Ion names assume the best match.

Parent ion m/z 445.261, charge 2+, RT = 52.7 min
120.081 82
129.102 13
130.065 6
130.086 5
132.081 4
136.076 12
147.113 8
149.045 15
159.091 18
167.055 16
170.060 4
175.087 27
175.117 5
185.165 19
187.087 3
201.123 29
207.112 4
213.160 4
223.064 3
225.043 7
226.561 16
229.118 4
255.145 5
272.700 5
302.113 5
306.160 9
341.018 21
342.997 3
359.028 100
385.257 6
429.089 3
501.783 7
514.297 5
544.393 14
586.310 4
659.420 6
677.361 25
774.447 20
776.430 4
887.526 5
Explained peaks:
m/z 175.117: y1
m/z 385.257: y3
m/z 514.297: y4
m/z 677.361: y5
m/z 776.430: y6
m/z 213.160: b2
m/z 255.145: y2-NH3
m/z 185.165: a2
m/z 136.076: Imm-Y
Candidate: LVYELPR
Confidence: firm
Mods: none; Elemental formula: C42H68N10O11; Monoisotopic mass: 888.5069 Da; Matched intensity: 15%; Protein: GTPase HflX (hflX, H9UAF7); Protein positions: 127-133; Species: Fervidobacterium pennivorans; Order not fixed by the main ion series: L5-P6

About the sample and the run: The material is from Fervidobacterium pennivorans DSM 9078. The sample: strain: DSM 9078; genome: CP003260. The protease here was trypsin. MS instrument: Orbitrap Exploris 480.